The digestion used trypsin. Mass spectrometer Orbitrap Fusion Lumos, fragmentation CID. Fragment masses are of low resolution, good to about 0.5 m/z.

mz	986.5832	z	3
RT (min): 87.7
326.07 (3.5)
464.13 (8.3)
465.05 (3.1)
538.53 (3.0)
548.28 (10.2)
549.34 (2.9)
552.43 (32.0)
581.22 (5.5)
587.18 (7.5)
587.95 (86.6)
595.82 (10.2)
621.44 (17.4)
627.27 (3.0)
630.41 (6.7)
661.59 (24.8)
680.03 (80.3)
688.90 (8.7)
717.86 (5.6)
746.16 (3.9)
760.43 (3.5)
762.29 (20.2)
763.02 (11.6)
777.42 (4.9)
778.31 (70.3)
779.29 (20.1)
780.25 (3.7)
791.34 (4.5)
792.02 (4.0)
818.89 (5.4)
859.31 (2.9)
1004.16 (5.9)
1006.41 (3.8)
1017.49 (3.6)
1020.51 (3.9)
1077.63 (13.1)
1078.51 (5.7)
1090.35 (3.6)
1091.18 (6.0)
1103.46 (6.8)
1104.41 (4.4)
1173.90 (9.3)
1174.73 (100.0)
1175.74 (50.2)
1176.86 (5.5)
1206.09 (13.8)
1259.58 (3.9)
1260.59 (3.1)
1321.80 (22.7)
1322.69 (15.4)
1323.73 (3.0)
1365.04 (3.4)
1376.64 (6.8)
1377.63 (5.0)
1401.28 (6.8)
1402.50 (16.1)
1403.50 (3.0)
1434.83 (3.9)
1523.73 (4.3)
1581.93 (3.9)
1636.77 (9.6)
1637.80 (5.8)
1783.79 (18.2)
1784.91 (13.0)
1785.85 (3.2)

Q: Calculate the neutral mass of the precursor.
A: 2956.728 Da, from (m/z − 1.00728) × 3.

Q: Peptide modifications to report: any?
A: Yes, the peptide is modified: a TMTpro tag on the N-terminus, carbamidomethylation on C2, a TMTpro tag on K16 and a TMTpro tag on K18.

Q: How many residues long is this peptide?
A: Length: 18 residues.

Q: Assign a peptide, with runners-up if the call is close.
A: (tmtpro)-IC(cam)TVPEVSSVFIFPPK(tmtpro)PK(tmtpro) - confident, 99%

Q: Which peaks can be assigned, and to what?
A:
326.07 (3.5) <unassigned>
464.13 (8.3) <unassigned>
465.05 (3.1) <unassigned>
538.53 (3.0) <unassigned>
548.28 (10.2) <y(2)>
549.34 (2.9) <y(2) isotope>
552.43 (32.0) <b(7)^2>
581.22 (5.5) <unassigned>
587.18 (7.5) <unassigned>
587.95 (86.6) <y(5)^2>
595.82 (10.2) <b(8)^2>
621.44 (17.4) <unassigned>
627.27 (3.0) <unassigned>
630.41 (6.7) <b(9)-H2O^2>
661.59 (24.8) <y(6)^2>
680.03 (80.3) <b(10)-H2O^2>
688.90 (8.7) <b(10)^2>
717.86 (5.6) <y(7)^2>
746.16 (3.9) <unassigned>
760.43 (3.5) <unassigned>
762.29 (20.2) <b(11)^2>
763.02 (11.6) <unassigned>
777.42 (4.9) <unassigned>
778.31 (70.3) <b(4)>
779.29 (20.1) <b(4) isotope>
780.25 (3.7) <unassigned>
791.34 (4.5) <y(8)^2>
792.02 (4.0) <unassigned>
818.89 (5.4) <b(12)^2>
859.31 (2.9) <unassigned>
1004.16 (5.9) <unassigned>
1006.41 (3.8) <unassigned>
1017.49 (3.6) <unassigned>
1020.51 (3.9) <unassigned>
1077.63 (13.1) <y(4)>
1078.51 (5.7) <y(4) isotope>
1090.35 (3.6) <unassigned>
1091.18 (6.0) <unassigned>
1103.46 (6.8) <b(7)>
1104.41 (4.4) <b(7) isotope>
1173.90 (9.3) <unassigned>
1174.73 (100.0) <y(5)>
1175.74 (50.2) <y(5) isotope>
1176.86 (5.5) <unassigned>
1206.09 (13.8) <b(16)^2>
1259.58 (3.9) <b(9)-H2O>
1260.59 (3.1) <b(9)-H2O isotope>
1321.80 (22.7) <y(6)>
1322.69 (15.4) <y(6) isotope>
1323.73 (3.0) <unassigned>
1365.04 (3.4) <unassigned>
1376.64 (6.8) <b(10)>
1377.63 (5.0) <b(10) isotope>
1401.28 (6.8) <unassigned>
1402.50 (16.1) <unassigned>
1403.50 (3.0) <unassigned>
1434.83 (3.9) <y(7)>
1523.73 (4.3) <b(11)>
1581.93 (3.9) <y(8)>
1636.77 (9.6) <b(12)>
1637.80 (5.8) <b(12) isotope>
1783.79 (18.2) <b(13)>
1784.91 (13.0) <b(13) isotope>
1785.85 (3.2) <unassigned>